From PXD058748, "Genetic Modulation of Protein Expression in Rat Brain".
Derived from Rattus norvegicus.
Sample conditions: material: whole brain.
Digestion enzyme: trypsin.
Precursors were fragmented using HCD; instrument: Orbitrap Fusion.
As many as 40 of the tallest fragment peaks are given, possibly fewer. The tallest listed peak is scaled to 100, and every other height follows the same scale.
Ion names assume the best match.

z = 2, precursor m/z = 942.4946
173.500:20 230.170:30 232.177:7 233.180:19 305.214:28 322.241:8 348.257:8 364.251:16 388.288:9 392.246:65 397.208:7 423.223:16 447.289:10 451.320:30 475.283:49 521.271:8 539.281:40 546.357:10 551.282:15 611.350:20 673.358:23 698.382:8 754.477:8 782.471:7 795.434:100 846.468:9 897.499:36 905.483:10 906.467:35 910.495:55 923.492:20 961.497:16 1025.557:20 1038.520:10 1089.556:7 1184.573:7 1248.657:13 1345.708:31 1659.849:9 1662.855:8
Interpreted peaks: 451.320 y1 +K[TMTpro]; 611.350 y2 +C[Carbamidomethyl]; 698.382 y3 +S; 795.434 y4 +P; 923.492 y5 +Q; 1038.520 y6 +D; 1248.657 y8 +PL; 1345.708 y9 +P; 673.358 y9^2; 392.246 b1 +[TMTpro]-S; 539.281 b2 +M[Oxidation]; 846.468 b5 +PPL; 961.497 b6 +D; 1089.556 b7 +Q; 905.483 y5-18; 906.467 y5-17; 475.283 b2-64; 521.271 b2-18; 782.471 b5-64; 897.499 b6-64; 1025.557 b7-64; 364.251 a1; 910.495 parent-64^2; 423.223 int(PPLD); 551.282 int(PPLDQ); 305.214 cleaved tag
Best hit: [TMTpro]-SM[Oxidation]PPLDQPSC[Carbamidomethyl]K[TMTpro] (prob. 99%)
Modified residues: a TMTpro tag on the N-terminus, oxidation on M2, carbamidomethylation on C10 and a TMTpro tag on K11 | Theoretical neutral mass: 1882.9778 Da | Precursor error: -1.7 ppm | Intensity explained: 81% | Bonds covered: 9 of 10 | Source protein: Endophilin-A2 (Sh3gl1, O35964) | Residues: 302-312 | Protein's organism: Rattus norvegicus | Order not fixed by the main ion series: P4-L5